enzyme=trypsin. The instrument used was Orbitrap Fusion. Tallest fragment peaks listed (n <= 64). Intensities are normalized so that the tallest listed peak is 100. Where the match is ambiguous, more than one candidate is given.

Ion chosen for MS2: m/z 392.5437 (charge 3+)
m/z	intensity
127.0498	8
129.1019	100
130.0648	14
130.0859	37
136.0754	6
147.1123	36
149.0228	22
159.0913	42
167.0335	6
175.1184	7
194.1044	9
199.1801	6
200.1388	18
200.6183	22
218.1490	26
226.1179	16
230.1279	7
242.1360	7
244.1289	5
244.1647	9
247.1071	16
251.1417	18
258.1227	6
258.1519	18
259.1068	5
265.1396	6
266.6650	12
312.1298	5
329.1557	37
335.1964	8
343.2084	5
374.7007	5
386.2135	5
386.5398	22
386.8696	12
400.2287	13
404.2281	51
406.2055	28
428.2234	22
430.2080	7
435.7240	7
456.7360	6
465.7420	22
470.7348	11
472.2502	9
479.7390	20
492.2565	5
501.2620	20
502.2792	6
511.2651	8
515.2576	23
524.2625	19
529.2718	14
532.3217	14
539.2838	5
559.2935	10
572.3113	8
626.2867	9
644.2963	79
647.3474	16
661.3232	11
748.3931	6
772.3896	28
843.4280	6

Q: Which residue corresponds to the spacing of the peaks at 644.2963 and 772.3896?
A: Delta = 128.0933; match: lysine (K) (residue mass 128.0950).

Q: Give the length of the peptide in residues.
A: 10 amino acid residues.

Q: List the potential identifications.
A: GDRVTDKWAK - 0.99

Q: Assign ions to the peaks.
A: 129.10: y1-H2O; 644.30: b6; 404.23: y3; 159.09: W immonium; 329.16: b3; 130.09: y1-NH3; 147.11: y1; 772.39: b7; 218.15: y2; 515.26: b9(2+); 428.22: b4; 386.54: precursor-H2O(3+); 479.74: b8(2+); 200.14: y2-H2O; 258.15: y4-NH3(2+); 647.35: y5; 529.27: b5; 532.32: y4; 400.23: a4; 266.67: y4(2+); 386.87: precursor-NH3(3+); 470.73: b8-H2O(2+); 472.25: internal-DRVT; 626.29: b6-H2O; 194.10: y3-NH3(2+); 511.27: b5-H2O; 230.13: internal-WA-CO; 430.21: internal-DKW; 748.39: y6; 258.12: internal-WA; 265.14: b5(2+); 374.70: y6(2+); 312.13: b3-NH3; 244.13: internal-DK

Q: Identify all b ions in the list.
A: b3, b4, b5, b6, b7, b8 and b9.